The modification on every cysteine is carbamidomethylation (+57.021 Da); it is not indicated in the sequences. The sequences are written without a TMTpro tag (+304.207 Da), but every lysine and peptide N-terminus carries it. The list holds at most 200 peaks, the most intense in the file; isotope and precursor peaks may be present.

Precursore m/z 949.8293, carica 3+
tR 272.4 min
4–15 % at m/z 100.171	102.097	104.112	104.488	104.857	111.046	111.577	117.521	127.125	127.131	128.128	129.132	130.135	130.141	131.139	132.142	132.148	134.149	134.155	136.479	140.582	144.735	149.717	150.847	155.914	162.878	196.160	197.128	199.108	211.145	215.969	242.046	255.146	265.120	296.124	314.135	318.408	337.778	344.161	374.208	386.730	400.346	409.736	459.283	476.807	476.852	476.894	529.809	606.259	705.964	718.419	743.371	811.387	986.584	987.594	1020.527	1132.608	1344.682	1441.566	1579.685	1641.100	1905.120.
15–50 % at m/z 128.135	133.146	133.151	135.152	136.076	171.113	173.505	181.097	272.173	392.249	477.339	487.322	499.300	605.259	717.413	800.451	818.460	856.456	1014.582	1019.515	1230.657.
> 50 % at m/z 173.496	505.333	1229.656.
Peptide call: SIPDTPVPTYQDPLYLEDQVPR
Chance of being right: 99%
PTMs: only the fixed ones | Chemical formula: C123[13C]7H200N28[15N]2O41 | Calculated mass: 2846.4663 Da | Precursor error: -0.1 ppm | Matched intensity: 72% | Bond coverage: 13 of 21 | Precursor neutral mass: 2846.466 Da
Peak assignments:
mz,ion
272.173,y2
499.300,y4
743.371,y6
856.456,y7
1019.515,y8
1132.608,y9
1229.656,y10
1344.682,y11
392.249,b1
505.333,b2
717.413,b4
818.460,b5
1014.582,b7
255.146,y2-NH3
487.322,b2-H2O
800.451,b5-H2O
477.339,a2
986.584,a7
171.113,internal TP-CO
181.097,internal TP-H2O
197.128,internal PV
199.108,internal TP
211.145,internal IP
265.120,internal TY
296.124,internal PDT-H2O
314.135,internal PDT
374.208,internal PLY
605.259,internal PTYQD
136.076,imm Y
127.125,reporter ion
127.131,reporter ion
128.128,reporter ion
128.135,reporter ion
129.132,reporter ion
130.135,reporter ion
130.141,reporter ion
131.139,reporter ion
132.142,reporter ion
132.148,reporter ion
133.146,reporter ion
133.151,reporter ion
134.149,reporter ion
134.155,reporter ion
135.152,reporter ion
606.259,internal PTYQD 13C
718.419,b4 13C
987.594,a7 13C
1230.657,y10 13C

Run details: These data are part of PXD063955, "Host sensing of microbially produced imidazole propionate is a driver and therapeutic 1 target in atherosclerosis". Sample species: Mus musculus. The digesting enzyme was trypsin. MS instrument: Orbitrap Fusion | fragmentation: HCD.